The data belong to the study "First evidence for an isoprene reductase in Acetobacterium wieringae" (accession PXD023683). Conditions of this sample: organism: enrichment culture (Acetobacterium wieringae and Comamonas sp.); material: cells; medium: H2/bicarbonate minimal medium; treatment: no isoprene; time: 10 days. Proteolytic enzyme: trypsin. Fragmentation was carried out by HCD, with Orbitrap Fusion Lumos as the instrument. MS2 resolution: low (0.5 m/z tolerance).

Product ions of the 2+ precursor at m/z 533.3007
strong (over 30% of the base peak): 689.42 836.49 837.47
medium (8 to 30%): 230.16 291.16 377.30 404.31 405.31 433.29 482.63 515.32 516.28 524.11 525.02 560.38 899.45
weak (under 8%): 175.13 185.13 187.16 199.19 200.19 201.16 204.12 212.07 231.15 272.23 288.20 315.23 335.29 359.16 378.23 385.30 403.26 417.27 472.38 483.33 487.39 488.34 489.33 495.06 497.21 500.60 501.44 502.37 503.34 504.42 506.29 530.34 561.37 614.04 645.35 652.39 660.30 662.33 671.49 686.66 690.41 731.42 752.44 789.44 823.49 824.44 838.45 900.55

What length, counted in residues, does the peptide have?
10 residues long.

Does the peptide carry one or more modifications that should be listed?
No modifications to list.

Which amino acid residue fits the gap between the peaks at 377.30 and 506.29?
The spacing comes out at 128.99. That corresponds to glutamate (E), residue mass 129.04.

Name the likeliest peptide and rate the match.
* TKFEGVISGK 99%

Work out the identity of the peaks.
y2-NH3+ 187.16 | y2+ 204.12 | b2+ 230.16 | y3+ 291.16 | b3-H2O+ 359.16 | b3+ 377.30 | y4+ 404.31 | b4-H2O+ 488.34 | y5+ 503.34 | b4+ 506.29 | prec-H2O++ 524.11 | y6+ 560.38 | y6+ 13C 561.37 | b6-NH3+ 645.35 | b6+ 662.33 | y7-H2O+ 671.49 | y7+ 689.42 | y7+ 13C 690.41 | y8+ 836.49 | y8+ 13C 837.47

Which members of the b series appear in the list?
b2, b3, b4 and b6.